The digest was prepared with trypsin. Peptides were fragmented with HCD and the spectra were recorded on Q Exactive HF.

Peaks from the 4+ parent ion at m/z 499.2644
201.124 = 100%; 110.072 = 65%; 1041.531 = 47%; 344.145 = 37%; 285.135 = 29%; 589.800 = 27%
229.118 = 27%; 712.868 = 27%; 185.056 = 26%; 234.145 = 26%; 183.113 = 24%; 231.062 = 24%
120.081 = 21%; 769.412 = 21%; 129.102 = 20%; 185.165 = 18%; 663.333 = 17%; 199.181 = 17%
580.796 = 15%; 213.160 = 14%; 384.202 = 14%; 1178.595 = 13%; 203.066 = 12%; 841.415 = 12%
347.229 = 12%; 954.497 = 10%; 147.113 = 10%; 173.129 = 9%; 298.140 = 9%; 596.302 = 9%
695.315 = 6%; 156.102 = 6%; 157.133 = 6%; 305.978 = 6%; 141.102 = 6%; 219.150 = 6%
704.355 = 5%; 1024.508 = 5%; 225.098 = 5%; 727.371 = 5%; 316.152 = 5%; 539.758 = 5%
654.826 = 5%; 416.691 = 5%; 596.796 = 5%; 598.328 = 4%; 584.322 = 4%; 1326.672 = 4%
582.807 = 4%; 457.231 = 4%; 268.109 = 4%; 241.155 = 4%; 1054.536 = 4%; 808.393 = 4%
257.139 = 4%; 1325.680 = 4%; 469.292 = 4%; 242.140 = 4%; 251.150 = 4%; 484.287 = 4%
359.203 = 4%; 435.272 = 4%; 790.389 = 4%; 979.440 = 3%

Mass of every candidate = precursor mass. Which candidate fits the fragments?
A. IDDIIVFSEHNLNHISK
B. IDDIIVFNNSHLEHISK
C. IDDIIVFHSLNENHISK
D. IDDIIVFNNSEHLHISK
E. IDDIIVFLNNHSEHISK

Candidate C: IDDIIVFHSLNENHISK. b and y ions with a match: 14 for A, 13 for B, 17 for C, 13 for D and 13 for E.

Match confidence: high
Peak labels: H immonium = 110.072; F immonium = 120.081; y1-H2O = 129.102; y1 = 147.113; int(IV-CO) = 185.165; a2 = 201.124; int(DD-CO) = 203.066; int(IV) = 213.160; int(HS) = 225.098; b2 = 229.118; int(DD) = 231.062; y2 = 234.145; int(HI) = 251.150; int(FH-CO) = 257.139; int(FH) = 285.135; a3 = 316.152; b3 = 344.145; y3 = 347.229; int(VFH) = 384.202; b4 = 457.231; y4 = 484.287; y10-H2O^2+ = 580.796; y10^2+ = 589.800; y5 = 598.328; y11-NH3^2+ = 654.826; y11^2+ = 663.333; y12-NH3^2+ = 704.355; y12^2+ = 712.868; y6 = 727.371; y13^2+ = 769.412; y7 = 841.415; y8 = 954.497; y9-NH3 = 1024.508; y9 = 1041.531; y10 = 1178.595